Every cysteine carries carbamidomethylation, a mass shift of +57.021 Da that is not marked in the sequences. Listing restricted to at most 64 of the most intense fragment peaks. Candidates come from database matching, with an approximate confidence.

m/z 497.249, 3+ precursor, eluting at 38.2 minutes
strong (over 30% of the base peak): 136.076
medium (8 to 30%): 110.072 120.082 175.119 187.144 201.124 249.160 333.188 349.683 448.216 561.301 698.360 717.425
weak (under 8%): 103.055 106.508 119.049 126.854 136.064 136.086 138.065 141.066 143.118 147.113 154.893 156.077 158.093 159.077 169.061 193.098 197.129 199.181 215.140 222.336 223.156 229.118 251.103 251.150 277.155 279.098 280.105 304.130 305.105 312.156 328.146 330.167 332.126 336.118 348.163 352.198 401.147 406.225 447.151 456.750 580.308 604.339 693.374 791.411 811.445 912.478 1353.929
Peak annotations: {"136.076": "Y immonium", "698.360": "y6", "561.301": "y5", "110.072": "H immonium", "201.124": "DI-CO internal", "187.144": "IT-CO internal", "333.188": "y3", "448.216": "y4", "349.683": "y6²⁺", "175.119": "y1", "251.150": "LH internal", "811.445": "y7", "169.061": "b2-H2O", "447.151": "b4-H2O", "312.156": "DIT-H2O internal", "229.118": "DI internal", "223.156": "LH-CO internal", "456.750": "y8²⁺", "332.126": "b3-H2O", "215.140": "IT internal", "352.198": "TLH internal", "158.093": "y1-NH3", "330.167": "DIT internal", "279.098": "YD internal", "336.118": "GYD internal", "159.077": "a2", "251.103": "YD-CO internal", "197.129": "IT-H2O internal", "406.225": "y7²⁺"}
Leading candidate: EGYDITLHLDSAR
Conf.: 99%
Calculated mass: 1488.7209 Da
Intensity explained: 75%
Bonds covered: 7 of 12
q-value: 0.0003
From protein: Branched-chain amino acid aminotransferase (SMACR_01473, A0A8S8ZVB6)
Residues: 210-222
Residues the ladder does not order: E1-I5, S11-A12

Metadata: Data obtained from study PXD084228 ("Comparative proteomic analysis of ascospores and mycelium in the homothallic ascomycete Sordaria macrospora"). Source organism: Sordaria macrospora. The study compares the proteomes of wild-type Sordaria macrospora sexual spores (ascospores) and vegetative mycelium to understand spore stress resistance. Three biological replicates per stage were analysed by label-free quantitative LC-MS after gel fractionation of each sample. Sample details: genotype: wild type; medium: SWG medium. Digest: trypsin. MS instrument: Q Exactive HF | fragmentation: HCD.